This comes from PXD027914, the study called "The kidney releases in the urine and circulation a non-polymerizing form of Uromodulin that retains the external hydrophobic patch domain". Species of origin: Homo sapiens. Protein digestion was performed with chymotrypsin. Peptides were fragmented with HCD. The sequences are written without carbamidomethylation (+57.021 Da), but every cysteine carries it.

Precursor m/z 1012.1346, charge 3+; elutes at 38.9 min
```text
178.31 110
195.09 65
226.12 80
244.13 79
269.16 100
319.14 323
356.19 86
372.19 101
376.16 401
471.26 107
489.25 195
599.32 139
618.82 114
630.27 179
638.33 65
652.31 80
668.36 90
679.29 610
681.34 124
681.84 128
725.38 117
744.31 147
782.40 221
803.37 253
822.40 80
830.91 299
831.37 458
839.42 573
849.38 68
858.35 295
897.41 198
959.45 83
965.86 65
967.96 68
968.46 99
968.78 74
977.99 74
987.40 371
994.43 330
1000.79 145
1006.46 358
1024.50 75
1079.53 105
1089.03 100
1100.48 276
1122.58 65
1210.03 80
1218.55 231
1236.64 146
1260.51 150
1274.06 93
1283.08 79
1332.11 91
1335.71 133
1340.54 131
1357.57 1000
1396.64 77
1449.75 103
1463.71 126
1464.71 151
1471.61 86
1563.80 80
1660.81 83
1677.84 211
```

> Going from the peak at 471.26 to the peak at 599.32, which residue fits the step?
The difference is 128.06, which corresponds to glutamine (Q), residue mass 128.06.

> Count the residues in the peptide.
Residue count: 27.

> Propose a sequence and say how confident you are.
DKQVQPRSPAEVNNNPCLENNGGCSHL
Assignment confidence: confident

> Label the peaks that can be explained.
1357.57 (y12), 679.29 (y12^2), 839.42 (b15^2), 987.40 (y9), 1006.46 (precursor-NH3^3), 830.91 (b15-NH3^2), 858.35 (y8), 1100.48 (y10), 1218.55 (y22^2), 782.40 (b14^2), 1677.84 (b15), 630.27 (y6), 1260.51 (y11), 744.31 (y7), 1236.64 (b11), 599.32 (b5), 1335.71 (b12), 1340.54 (y12-NH3), 725.38 (b13^2), 618.82 (b11^2), 471.26 (b4), 1449.75 (b13), 372.19 (b3), 269.16 (y2), 1089.03 (b19^2), 968.46 (b17^2 13C), 1274.06 (y23-NH3^2), 1332.11 (y24^2), 668.36 (b12^2), 1471.61 (y13), 356.19 (y3), 1660.81 (b15-NH3), 959.45 (b17-NH3^2), 226.12 (b2-H2O), 1563.80 (b14), 1210.03 (y22-NH3^2), 244.13 (b2), 1024.50 (b18^2), 967.96 (b17^2), 638.33 (int. PRSPAE)

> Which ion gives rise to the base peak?
Identity of m/z 1357.57: y12 - the last 12 residues (PCLENNGGCSHL), charge 1+.

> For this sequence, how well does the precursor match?
+1.3 ppm, based on a calculated m/z of 1012.1333.